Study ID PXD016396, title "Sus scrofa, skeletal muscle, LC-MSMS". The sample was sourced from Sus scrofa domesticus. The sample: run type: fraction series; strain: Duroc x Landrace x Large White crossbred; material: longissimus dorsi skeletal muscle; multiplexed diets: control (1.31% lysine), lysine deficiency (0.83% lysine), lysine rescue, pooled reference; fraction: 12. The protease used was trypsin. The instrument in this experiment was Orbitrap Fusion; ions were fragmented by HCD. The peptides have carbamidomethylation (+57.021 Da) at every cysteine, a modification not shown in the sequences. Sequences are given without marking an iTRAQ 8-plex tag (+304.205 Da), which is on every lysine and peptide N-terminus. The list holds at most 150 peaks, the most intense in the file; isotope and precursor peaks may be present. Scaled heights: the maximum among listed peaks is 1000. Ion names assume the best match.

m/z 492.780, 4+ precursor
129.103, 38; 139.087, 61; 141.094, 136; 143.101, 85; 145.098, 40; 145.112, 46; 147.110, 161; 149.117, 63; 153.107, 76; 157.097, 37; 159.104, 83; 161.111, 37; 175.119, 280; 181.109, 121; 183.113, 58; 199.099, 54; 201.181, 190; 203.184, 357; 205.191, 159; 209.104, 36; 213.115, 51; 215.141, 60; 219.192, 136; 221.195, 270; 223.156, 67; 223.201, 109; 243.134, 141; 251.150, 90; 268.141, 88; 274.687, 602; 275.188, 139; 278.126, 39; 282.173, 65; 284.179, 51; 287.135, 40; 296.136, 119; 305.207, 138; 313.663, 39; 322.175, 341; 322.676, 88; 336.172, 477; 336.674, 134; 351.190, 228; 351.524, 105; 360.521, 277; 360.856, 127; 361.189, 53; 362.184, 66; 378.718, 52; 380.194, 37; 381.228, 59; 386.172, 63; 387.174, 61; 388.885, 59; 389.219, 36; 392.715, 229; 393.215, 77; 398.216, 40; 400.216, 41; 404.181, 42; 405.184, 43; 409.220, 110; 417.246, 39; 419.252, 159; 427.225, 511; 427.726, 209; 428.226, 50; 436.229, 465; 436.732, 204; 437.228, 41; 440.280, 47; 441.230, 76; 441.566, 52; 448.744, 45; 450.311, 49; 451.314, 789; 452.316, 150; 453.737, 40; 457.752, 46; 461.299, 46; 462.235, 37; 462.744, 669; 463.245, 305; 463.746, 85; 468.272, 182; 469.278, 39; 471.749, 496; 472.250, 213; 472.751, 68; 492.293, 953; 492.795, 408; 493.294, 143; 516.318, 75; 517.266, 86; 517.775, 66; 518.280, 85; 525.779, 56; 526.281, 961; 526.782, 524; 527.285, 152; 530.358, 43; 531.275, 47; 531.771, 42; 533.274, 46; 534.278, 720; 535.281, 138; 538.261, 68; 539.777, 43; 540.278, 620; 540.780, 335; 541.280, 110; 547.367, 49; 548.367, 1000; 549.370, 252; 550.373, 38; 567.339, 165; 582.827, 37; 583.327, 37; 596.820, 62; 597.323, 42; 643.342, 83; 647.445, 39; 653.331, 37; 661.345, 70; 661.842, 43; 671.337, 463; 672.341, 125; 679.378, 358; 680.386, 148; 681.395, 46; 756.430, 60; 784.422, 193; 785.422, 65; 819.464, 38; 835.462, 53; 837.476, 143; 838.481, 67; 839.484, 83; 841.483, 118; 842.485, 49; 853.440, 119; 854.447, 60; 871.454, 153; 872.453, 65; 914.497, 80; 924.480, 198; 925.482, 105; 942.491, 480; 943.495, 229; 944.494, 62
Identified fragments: y1+ +K at 451.314, y2+ +P at 548.367, y2++ at 274.687, b1+ +N at 419.252, b2+ +D at 534.278, b3+ +H at 671.337, b3++ at 336.172, b4+ +I at 784.422, b4++ at 392.715, b5+ +S at 871.454, b5++ at 436.229, b6+ +A at 942.491, b6++ at 471.749, b7++ +H at 540.278, b7+++ at 360.521, b8++ +L at 596.820, b8+++ at 398.216, b9++ +E at 661.345, b9+++ at 441.230, y2-H2O+ at 530.358, b3-H2O+ at 653.331, b5-H2O+ at 853.440, b5-H2O++ at 427.225, b6-H2O+ at 924.480, b6-H2O++ at 462.744, b7-H2O++ at 531.275, a3+ at 643.342, a4+ at 756.430, a6+ at 914.497, AH-CO internal at 181.109, AH internal at 209.104, HI-CO internal at 223.156, LE internal at 243.134, HI internal at 251.150, SAH-H2O internal at 278.126, SAH internal at 296.136, HLE-H2O internal at 362.184, HLE internal at 380.194, HISA internal at 409.220, y2++ 13C at 275.188, b3++ 13C at 336.674, b7+++ 13C at 360.856, b7+++ 13C2 at 361.189, b4++ 13C at 393.215, b5-H2O++ 13C at 427.726, b5-H2O++ 13C2 at 428.226, b5++ 13C at 436.732, b9+++ 13C at 441.566, y1+ 13C at 452.316, b6-H2O++ 13C at 463.245, b6-H2O++ 13C2 at 463.746, b6++ 13C at 472.250, b6++ 13C2 at 472.751, b2+ 13C at 535.281, b7++ 13C at 540.780, b7++ 13C2 at 541.280, y2+ 13C at 549.370, y2+ 13C2 at 550.373, b8++ 13C at 597.323, b9++ 13C at 661.842, b3+ 13C at 672.341, b4+ 13C at 785.422, b5-H2O+ 13C at 854.447, b5+ 13C at 872.453, b6-H2O+ 13C at 925.482, b6+ 13C at 943.495, b6+ 13C2 at 944.494
Sequences that fit:
1. NDHISAHLEVPK [99%]
Modifications: only the fixed ones
Calculated monoisotopic mass: 1967.1050 Da
Backbone bonds with an ion: 11 of 11
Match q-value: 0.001